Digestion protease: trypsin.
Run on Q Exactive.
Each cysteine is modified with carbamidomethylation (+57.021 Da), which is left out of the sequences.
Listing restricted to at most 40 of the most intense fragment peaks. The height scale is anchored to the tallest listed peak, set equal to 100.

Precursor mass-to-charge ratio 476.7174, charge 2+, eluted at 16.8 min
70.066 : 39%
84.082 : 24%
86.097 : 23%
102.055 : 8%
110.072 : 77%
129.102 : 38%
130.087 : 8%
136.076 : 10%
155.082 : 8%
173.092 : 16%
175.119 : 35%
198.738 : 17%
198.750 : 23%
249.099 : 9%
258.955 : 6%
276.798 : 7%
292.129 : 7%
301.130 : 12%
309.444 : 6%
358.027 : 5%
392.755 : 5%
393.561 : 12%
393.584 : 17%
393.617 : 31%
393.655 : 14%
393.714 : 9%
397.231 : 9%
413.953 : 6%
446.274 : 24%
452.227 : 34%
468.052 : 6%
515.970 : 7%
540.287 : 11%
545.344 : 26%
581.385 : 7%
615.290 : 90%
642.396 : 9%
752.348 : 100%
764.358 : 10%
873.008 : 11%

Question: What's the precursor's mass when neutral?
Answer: Multiplying (m/z − 1.00728) by 2 gives a neutral mass of 951.420 Da.

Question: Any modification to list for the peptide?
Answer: No reportable modification.

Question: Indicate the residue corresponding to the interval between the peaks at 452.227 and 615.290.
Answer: Observed 163.063, residue mass 163.063, matched to tyrosine (Y).

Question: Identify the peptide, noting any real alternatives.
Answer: AEHYNYR [good]

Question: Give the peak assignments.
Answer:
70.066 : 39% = ?
84.082 : 24% = ?
86.097 : 23% = ?
102.055 : 8% = imm(E)
110.072 : 77% = imm(H)
129.102 : 38% = ?
130.087 : 8% = ?
136.076 : 10% = imm(Y)
155.082 : 8% = ?
173.092 : 16% = a2
175.119 : 35% = y1
198.738 : 17% = ?
198.750 : 23% = ?
249.099 : 9% = ?
258.955 : 6% = ?
276.798 : 7% = ?
292.129 : 7% = ?
301.130 : 12% = internal-HY
309.444 : 6% = ?
358.027 : 5% = ?
392.755 : 5% = ?
393.561 : 12% = ?
393.584 : 17% = ?
393.617 : 31% = ?
393.655 : 14% = ?
393.714 : 9% = ?
397.231 : 9% = ?
413.953 : 6% = ?
446.274 : 24% = ?
452.227 : 34% = y3
468.052 : 6% = ?
515.970 : 7% = ?
540.287 : 11% = ?
545.344 : 26% = ?
581.385 : 7% = ?
615.290 : 90% = y4
642.396 : 9% = ?
752.348 : 100% = y5
764.358 : 10% = ?
873.008 : 11% = ?

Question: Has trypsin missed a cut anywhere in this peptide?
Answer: No, none.